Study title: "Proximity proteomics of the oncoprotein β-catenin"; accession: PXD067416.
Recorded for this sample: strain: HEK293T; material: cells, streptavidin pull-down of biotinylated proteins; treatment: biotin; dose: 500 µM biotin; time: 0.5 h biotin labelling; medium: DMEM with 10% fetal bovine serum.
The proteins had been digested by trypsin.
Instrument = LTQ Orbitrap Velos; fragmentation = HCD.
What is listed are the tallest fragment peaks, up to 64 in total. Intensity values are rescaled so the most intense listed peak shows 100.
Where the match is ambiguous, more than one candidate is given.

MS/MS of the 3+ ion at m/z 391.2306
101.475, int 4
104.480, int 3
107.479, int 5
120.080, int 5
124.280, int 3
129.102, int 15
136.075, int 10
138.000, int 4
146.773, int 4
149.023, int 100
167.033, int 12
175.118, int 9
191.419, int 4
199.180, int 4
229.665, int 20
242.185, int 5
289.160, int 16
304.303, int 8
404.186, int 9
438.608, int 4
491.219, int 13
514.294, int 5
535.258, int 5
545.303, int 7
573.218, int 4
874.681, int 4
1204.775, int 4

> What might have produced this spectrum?
- LKVINLSDNR	confident, 99%

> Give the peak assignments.
y(1)+ 175.118, b(2)+ 242.185, y(2)+ 289.160, y(3)+ 404.186, y(4)+ 491.219